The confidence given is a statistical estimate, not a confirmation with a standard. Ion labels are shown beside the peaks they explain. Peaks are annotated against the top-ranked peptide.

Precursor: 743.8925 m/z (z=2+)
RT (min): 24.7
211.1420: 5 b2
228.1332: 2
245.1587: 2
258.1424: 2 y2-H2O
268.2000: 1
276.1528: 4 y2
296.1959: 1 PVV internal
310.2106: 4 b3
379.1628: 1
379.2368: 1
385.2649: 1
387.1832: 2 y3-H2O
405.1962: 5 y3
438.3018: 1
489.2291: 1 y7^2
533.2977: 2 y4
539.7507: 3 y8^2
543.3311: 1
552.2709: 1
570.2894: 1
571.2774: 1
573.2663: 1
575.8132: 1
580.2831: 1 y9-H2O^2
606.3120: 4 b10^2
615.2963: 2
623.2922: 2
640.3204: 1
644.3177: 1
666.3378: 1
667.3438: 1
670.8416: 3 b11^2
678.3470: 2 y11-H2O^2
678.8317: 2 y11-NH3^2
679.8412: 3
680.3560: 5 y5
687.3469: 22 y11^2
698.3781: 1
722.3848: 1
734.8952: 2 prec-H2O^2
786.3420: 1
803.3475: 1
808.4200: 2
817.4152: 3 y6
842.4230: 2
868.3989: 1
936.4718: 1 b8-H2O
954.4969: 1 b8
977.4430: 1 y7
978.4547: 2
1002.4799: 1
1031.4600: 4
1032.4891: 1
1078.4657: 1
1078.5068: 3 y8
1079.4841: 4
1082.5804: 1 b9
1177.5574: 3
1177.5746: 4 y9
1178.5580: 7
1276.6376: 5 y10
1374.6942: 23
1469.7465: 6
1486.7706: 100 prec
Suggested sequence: LPVVTC[Carbamidomethyl]HFKEEK
Est. probability: 99%
Other contenders: n/a
Mods: carbamidomethylation on C6
Molecular formula: C67H107N17O19S
Calculated mass: 1485.7650 Da
Precursor error: +3.7 ppm
From protein: UPF0246 protein CCNA_03496 (CCNA_03496, B8H5B6)
Organism: Caulobacter vibrioides
Measured neutral mass: 1485.770 Da

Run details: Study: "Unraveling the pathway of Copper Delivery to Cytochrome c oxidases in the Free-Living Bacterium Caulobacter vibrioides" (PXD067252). Species: Caulobacter vibrioides NA1000. Recorded for this sample: strain: NA1000; material: whole cells. The proteins were cleaved with trypsin. Which instrument? timsTOF Pro.